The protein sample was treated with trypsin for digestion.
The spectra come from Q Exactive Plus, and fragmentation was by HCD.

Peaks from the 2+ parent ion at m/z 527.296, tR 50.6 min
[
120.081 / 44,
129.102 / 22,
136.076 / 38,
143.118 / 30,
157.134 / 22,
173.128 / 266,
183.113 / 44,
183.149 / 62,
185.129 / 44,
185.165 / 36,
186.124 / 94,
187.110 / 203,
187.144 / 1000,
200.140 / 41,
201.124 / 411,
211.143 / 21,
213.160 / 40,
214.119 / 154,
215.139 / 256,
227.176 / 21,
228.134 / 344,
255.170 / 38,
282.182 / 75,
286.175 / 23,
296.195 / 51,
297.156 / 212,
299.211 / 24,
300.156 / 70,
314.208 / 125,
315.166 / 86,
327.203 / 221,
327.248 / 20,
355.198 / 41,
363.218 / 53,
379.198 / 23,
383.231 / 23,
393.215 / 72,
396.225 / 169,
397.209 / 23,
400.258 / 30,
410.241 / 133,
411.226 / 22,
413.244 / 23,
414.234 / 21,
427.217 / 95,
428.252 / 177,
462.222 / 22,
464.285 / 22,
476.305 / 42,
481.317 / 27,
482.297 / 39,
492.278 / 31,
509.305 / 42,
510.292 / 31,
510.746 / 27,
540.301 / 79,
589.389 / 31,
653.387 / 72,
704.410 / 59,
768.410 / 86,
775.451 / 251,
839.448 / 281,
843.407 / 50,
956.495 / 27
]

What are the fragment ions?
427.22 (y3); 540.30 (y4); 653.39 (y5); 768.41 (y6); 839.45 (y7); 215.14 (b2); 286.18 (b3); 363.22 (y3-CH4SO); 476.31 (y4-CH4SO); 589.39 (y5-CH4SO); 704.41 (y6-CH4SO); 775.45 (y7-CH4SO); 411.23 (y7-H2O(2+)); 187.14 (a2); 300.16 (internal-LAD)

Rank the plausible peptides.
TLADIIM(ox)EK(+4)
Confidence: 0.99

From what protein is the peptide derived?
Bystin (BYSL, Q13895), residues 146 to 154.

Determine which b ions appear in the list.
b2 and b3.

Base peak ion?
The peak at m/z 187.144 is the ion a2, which here means the first 2 residues (TL), charge 1+, minus CO.

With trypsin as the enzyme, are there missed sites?
It has none.